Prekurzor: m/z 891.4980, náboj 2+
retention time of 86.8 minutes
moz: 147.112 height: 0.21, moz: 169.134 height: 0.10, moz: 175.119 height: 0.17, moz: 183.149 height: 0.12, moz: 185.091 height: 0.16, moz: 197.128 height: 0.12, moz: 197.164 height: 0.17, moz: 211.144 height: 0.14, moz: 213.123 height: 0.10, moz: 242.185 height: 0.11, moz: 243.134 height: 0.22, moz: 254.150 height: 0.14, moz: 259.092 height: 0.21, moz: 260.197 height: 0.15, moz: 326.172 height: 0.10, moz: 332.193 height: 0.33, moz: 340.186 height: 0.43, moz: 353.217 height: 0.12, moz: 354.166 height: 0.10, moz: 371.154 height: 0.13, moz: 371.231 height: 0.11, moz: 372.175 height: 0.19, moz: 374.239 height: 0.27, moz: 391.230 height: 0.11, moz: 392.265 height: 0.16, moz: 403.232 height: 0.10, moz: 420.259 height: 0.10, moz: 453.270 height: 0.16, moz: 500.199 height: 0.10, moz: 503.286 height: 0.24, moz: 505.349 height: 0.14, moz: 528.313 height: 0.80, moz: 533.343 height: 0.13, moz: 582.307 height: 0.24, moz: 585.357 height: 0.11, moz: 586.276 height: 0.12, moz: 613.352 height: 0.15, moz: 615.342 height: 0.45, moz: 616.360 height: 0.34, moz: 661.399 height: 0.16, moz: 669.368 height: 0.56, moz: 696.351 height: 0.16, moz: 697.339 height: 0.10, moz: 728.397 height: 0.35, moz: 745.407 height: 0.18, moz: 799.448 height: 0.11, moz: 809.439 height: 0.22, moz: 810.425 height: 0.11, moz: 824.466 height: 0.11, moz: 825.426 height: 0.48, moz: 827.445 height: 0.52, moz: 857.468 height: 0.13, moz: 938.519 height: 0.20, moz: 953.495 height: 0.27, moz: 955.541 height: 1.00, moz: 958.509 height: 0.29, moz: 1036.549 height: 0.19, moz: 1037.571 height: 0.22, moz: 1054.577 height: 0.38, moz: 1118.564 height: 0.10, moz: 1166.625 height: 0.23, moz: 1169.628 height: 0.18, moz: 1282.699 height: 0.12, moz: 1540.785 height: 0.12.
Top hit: KIEEIDVPIELENLK - 99%
Modifications: none | Monoisotopic mass: 1780.9822 Da | Mass error: -0.4 ppm | Explained intensity: 47% | Bonds covered: 11 of 14 | Measured neutral mass: 1780.981 Da | Order not shown by the fragments: K1-I2, E4-I5, P8-I9
Identified fragments:
ion	m/z
y1	147.112
b2	242.185
y2	260.197
int PIE	340.186
b3-18	353.217
int IEE-18	354.166
b3	371.231
int IEE	372.175
y3	374.239
int PIEL	453.270
y4	503.286
int PIELE	582.307
a5	585.357
b5	613.352
y5	616.360
int PIELEN	696.351
b6	728.397
y6	745.407
a7	799.448
b7-18	809.439
b7-17	810.425
b7	827.445
y8-17	938.519
y8	955.541
b9	1037.571
b10	1166.625
y10	1169.628
y13	1540.785

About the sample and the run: Sample details: organism: Cuerna striata; material: spermatostyles (pooled from several males); extract: SDS-PAGE gel slice, in-gel tryptic digest; fraction: gel slice 3. Proteins were proteolysed with trypsin. Measurements were performed with Orbitrap Fusion Lumos as the instrument.